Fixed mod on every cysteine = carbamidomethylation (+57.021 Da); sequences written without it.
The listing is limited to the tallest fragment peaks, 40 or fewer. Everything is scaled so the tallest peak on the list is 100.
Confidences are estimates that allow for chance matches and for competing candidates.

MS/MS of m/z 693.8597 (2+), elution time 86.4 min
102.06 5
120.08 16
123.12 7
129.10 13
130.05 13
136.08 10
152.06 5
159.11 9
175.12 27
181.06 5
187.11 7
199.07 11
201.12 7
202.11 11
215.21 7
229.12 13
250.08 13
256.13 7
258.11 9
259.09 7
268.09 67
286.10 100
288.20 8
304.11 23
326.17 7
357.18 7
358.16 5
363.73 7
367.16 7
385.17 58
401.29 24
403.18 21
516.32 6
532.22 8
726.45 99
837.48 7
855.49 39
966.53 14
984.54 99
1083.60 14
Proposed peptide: [Acetyl]-SSSVEEPLDLIR
Reliability: 99%
Theoretical neutral mass: 1385.7038 Da; Explained intensity: 78%; Backbone bonds with an ion: 9 of 11; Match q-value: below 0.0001; Protein match: U6 snRNA-associated Sm-like protein LSm3 (LSm3, D7FXS6); Protein positions: 2-13; Measured neutral mass: 1385.705 Da; Order not shown by the fragments: P7-L8
Annotated peaks:
y1 +R: 175.12
y2 +I: 288.20
y3 +L: 401.29
y4 +D: 516.32
y6 +PL: 726.45
y6(2+): 363.73
y7 +E: 855.49
y8 +E: 984.54
y9 +V: 1083.60
b1 +[Acetyl]-S: 130.05
b3 +SS: 304.11
b4 +V: 403.18
b5 +E: 532.22
y7-H2O: 837.48
y8-H2O: 966.53
b2-H2O: 199.07
b3-H2O: 286.10
b4-H2O: 385.17
a1: 102.06
internal-SV-CO: 159.11
internal-SV: 187.11
internal-VE-CO: 201.12
internal-VE: 229.12
internal-EE: 259.09
internal-PLD: 326.17
internal-VEE: 358.16

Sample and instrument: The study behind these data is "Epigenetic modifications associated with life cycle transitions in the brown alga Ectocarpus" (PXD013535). The sample was prepared from Ectocarpus siliculosus. The sample: strain: Ec32; material: histones from isolated nuclei; extract: acid-extracted histones, SDS-PAGE gel band, protease digest. Protease for the digest: trypsin. Fragmentation was carried out by HCD, with Q Exactive HF-X as the instrument.